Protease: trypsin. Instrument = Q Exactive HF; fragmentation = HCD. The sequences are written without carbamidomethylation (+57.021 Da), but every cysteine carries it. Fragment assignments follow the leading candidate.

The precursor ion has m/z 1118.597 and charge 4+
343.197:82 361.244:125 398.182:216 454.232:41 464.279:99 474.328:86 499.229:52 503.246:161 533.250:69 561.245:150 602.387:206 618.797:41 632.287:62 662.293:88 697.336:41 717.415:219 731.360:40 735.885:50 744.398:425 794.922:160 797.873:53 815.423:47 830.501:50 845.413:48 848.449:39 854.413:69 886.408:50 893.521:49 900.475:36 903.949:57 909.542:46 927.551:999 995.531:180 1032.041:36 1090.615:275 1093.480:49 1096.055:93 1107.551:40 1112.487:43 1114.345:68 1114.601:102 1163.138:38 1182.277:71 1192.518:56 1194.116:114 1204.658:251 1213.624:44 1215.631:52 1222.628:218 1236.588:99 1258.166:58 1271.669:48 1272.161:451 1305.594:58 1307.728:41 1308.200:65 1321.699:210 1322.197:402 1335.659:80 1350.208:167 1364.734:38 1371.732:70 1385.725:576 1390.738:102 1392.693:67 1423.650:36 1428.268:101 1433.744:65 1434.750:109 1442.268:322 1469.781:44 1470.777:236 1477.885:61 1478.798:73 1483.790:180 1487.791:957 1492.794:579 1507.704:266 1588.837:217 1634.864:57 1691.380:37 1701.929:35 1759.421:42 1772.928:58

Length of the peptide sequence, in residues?
40 residues long.

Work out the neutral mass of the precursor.
The expression (m/z − 1.00728) × 4 evaluates to 4470.359 Da.

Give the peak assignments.
343.197 int QIT | 361.244 y3 | 398.182 int PWN | 454.232 int PLN[+0.9840]Q | 464.279 y8++ | 474.328 y4 | 499.229 int TPWN | 561.245 int PWNY | 602.387 y5 | 618.797 b10++ | 717.415 y6 | 735.885 y12-NH3++ | 744.398 y12++ | 794.922 y13++ | 797.873 b14++ | 815.423 b22+++ | 830.501 y7 | 845.413 b15-H2O++ | 848.449 b23+++ | 854.413 b15++ | 900.475 b25+++ | 903.949 b16++ | 909.542 y8-H2O | 927.551 y8 | 995.531 b28+++ | 1090.615 y9 | 1096.055 b19++ | 1107.551 b9 | 1114.345 prec-NH3++++ | 1114.601 prec-NH3++++ isotope | 1182.277 b32+++ | 1194.116 b21++ | 1204.658 y10 | 1213.624 b22-H2O++ | 1222.628 b22++ | 1236.588 b10 | 1272.161 b23++ | 1321.699 b24++ | 1322.197 b24++ isotope | 1335.659 b11 | 1350.208 b25++ | 1385.725 b26++ | 1390.738 y11 | 1392.693 b12 | 1433.744 b27-NH3++ | 1442.268 b27++ | 1469.781 y12-H2O | 1470.777 y12-NH3 | 1483.790 b28-H2O++ | 1487.791 y12 | 1492.794 b28++ | 1507.704 b13 | 1588.837 y13 | 1691.380 b31++ | 1701.929 y14

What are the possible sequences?
LLDGFRFEEEVGN[+0.9840]SLVVREPVGVVGAITPWNYPLN[+0.9840]QITLK (0.95)

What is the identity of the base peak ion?
The ion y8 gives the peak at m/z 927.551; it corresponds to the last 8 residues (PLNQITLK), charge 1+.

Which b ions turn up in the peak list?
b9, b10, b11, b12, b13, b14, b15, b16, b19, b21, b22, b23, b24, b25, b26, b27, b28, b31 and b32.

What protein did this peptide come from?
Aldehyde dehydrogenase family protein (H16_A1919, Q0KAF1), residues 117 to 156.

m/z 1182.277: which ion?
You are looking at b32+++ at m/z 1182.277, which corresponds to the first 32 residues (LLDGFRFEEEVGNSLVVREPVGVVGAITPWNY), charge 3+.